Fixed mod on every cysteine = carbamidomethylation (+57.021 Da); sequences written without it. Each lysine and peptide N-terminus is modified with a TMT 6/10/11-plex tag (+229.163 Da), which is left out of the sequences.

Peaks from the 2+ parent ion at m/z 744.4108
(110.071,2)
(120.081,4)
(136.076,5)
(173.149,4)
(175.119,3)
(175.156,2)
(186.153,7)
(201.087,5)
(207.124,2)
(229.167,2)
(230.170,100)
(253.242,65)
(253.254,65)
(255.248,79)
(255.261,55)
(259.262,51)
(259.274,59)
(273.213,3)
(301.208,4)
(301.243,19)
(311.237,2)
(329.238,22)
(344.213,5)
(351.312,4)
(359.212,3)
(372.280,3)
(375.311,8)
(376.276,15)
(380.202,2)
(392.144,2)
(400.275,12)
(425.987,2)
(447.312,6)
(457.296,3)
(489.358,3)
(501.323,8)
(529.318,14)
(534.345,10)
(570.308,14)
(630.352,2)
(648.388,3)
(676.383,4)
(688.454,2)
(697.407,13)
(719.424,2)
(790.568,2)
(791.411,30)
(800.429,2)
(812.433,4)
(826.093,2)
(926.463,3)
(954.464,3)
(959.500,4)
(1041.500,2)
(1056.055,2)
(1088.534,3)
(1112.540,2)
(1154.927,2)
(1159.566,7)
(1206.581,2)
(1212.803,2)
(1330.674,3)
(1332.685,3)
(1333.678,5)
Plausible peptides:
#1 VAEFDYSAK, probability 99%
Modifications: only the fixed ones | Molecular formula: C63[13C]8H108N12[15N]2O20 | Explained intensity: 38% | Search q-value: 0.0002 | Source protein: ATPase family AAA domain-containing protein 3A/B (MGAL_10B010588, A0A8B6FXI6) | Location: 136-144 | Species: Mytilus galloprovincialis | Measured neutral mass: 1486.807 Da | Residues the ladder does not order: none
Ions assigned:
* 230.17 = cleaved tag
* 791.41 = b5
* 329.24 = b1
* 301.24 = a1
* 376.28 = y1
* 529.32 = b3
* 697.41 = y4
* 400.28 = b2
* 534.35 = y3
* 501.32 = a3
* 1159.57 = y8
* 447.31 = y2
* 136.08 = immonium Y
* 959.50 = y6
* 812.43 = y5
* 120.08 = immonium F
* 676.38 = b4
* 954.46 = b6
* 372.28 = a2
* 648.39 = a4
* 1088.53 = y7
* 1041.50 = b7
* 392.14 = internal-EFD
* 1112.54 = b8

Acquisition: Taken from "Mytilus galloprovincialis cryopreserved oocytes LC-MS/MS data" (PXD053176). The sample was prepared from Mytilus galloprovincialis. Peptides were generated by digestion with trypsin. Data were collected on LTQ Orbitrap Elite.